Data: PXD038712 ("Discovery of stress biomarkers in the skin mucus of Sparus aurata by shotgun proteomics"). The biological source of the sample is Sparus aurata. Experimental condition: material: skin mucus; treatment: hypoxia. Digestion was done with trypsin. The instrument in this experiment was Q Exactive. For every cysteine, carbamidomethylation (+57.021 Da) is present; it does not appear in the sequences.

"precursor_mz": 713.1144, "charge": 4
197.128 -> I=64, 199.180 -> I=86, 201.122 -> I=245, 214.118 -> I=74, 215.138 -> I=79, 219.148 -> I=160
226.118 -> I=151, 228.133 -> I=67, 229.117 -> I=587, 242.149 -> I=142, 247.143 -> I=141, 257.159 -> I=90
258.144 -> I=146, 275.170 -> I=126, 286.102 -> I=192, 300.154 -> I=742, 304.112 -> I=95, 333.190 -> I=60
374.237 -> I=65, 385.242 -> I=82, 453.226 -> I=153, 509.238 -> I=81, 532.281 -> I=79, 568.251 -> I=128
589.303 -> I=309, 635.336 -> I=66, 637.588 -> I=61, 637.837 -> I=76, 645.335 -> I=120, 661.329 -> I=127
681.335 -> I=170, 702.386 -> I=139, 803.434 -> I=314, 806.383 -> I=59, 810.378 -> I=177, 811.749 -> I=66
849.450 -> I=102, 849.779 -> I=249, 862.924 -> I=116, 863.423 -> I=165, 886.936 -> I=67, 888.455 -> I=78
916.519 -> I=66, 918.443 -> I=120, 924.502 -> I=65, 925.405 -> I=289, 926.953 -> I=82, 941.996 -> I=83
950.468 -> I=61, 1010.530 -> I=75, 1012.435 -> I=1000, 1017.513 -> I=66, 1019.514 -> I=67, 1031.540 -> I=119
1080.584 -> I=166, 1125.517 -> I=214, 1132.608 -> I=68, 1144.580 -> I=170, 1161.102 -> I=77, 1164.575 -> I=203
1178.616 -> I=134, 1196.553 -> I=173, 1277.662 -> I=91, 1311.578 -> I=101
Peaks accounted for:
  275.170 y2
  374.237 y3
  1017.513 y8
  1164.575 y9
  1277.662 y10
  849.450 y14++
  941.996 y16++
  1010.530 y17++
  1161.102 y20++
  304.112 b3
  257.159 y2-H2O
  258.144 y2-NH3
  286.102 b3-H2O
  568.251 b11-NH3++
Rank 1: TSDPQTSIHNALVAHLFQNCQLVQK
ID confidence: 90%
Competing matches: none in contention
Elemental formula: C123H197N37O39S
Calculated mass: 2848.4290 Da
Mass error: -0.2 ppm
Bonds covered: 10 of 24
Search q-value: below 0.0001
Protein match: Protein phosphatase 6, regulatory subunit 2a (PPP6R2, A0A671Y9Z8)
Species: Sparus aurata
Observed mass: 2848.428 Da
Further peaks fit a co-eluting peptide: LDALSDEIDFMR, charge 2, m/z 712.84; its peaks: b2 229.117, b3 300.154, y3 453.226, y5 681.335, y6 810.378, y7 925.405, y8 1012.435, y9 1125.517, y10 1196.553, y11 1311.578